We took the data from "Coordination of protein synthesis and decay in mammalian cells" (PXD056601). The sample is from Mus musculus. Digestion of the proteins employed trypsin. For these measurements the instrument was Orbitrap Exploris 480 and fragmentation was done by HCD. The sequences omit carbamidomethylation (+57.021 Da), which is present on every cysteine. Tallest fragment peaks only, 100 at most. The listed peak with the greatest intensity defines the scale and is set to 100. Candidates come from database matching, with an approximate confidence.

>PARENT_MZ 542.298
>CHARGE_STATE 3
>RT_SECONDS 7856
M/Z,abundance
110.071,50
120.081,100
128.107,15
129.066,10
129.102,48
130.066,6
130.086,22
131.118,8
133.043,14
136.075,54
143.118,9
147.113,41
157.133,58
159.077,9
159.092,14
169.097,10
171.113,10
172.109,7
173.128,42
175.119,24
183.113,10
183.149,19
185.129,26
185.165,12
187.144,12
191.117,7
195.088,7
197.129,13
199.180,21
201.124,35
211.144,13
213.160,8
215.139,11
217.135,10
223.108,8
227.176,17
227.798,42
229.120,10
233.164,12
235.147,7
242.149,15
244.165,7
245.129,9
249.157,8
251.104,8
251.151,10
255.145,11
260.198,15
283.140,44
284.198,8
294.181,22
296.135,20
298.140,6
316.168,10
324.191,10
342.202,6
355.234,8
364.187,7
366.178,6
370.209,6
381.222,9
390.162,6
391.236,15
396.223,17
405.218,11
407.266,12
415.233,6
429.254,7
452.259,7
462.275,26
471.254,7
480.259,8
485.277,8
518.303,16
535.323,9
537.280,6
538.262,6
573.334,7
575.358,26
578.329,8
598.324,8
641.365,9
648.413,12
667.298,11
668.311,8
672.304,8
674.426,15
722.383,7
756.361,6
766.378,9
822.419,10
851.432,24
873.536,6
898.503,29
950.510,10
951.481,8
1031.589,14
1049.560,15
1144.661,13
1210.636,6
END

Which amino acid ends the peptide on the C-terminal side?
Lysine (K)

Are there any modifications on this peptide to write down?
Nope.

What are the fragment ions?
147.113 = y1 +K | 294.181 = y2 +F | 407.266 = y3 +L | 535.323 = y4 +Q | 648.413 = y5 +I | 898.503 = y7 +SY | 201.124 = b2 +VT | 129.102 = y1-H2O | 130.086 = y1-NH3 | 183.113 = b2-H2O | 578.329 = b6-H2O | 173.128 = a2 | 283.140 = internal PGQ | 355.234 = internal IQL | 364.187 = internal SYI | 396.223 = internal PGQL | 120.081 = imm. F | 136.075 = imm. Y

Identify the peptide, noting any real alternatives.
#1 VTPGQLMSYIQLFK | very strong

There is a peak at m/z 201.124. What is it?
The peak at m/z 201.124 is b2: the first 2 residues (VT), charge 1+.